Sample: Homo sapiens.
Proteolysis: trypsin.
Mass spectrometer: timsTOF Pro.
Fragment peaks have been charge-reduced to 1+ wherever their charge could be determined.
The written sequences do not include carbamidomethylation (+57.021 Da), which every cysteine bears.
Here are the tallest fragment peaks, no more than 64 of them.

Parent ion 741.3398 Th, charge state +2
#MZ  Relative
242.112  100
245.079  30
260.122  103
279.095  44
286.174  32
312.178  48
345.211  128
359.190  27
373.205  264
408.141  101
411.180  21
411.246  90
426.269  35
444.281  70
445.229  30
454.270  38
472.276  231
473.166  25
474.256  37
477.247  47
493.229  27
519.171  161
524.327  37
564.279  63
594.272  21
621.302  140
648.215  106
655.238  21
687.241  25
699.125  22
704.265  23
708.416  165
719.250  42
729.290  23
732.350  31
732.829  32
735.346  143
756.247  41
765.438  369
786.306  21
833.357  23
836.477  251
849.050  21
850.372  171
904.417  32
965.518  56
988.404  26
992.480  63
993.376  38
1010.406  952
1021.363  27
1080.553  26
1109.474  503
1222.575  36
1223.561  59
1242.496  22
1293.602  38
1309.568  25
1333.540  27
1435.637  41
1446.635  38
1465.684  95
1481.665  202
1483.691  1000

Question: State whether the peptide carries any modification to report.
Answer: None.

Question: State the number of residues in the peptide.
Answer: Residue count: 14.

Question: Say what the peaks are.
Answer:
| m/z | ion |
|---|---|
| 477.25 | y4 |
| 564.28 | y5 +S |
| 621.30 | y6 +G |
| 735.35 | y7 +N |
| 850.37 | y8 +D |
| 1010.41 | y9 +C |
| 1109.47 | y10 +V |
| 1222.58 | y11 +L |
| 1293.60 | y12 +A |
| 260.12 | b3 +STA |
| 373.21 | b4 +L |
| 472.28 | b5 +V |
| 833.36 | y8-NH3 |
| 993.38 | y9-NH3 |
| 242.11 | b3-H2O |
| 454.27 | b5-H2O |
| 988.40 | b10-NH3 |
| 345.21 | a4 |
| 444.28 | a5 |
| 732.83 | p-NH3++ |
| 1481.67 | p |
| 286.17 | int. TAL |

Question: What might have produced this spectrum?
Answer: STALVCDNGSGLCK
How sure: 0.99
Next best: none

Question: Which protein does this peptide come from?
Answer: Actin, aortic smooth muscle (ACTA2, P62736), residues 7 to 20.

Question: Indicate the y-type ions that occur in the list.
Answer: y4, y5, y6, y7, y8, y9, y10, y11 and y12.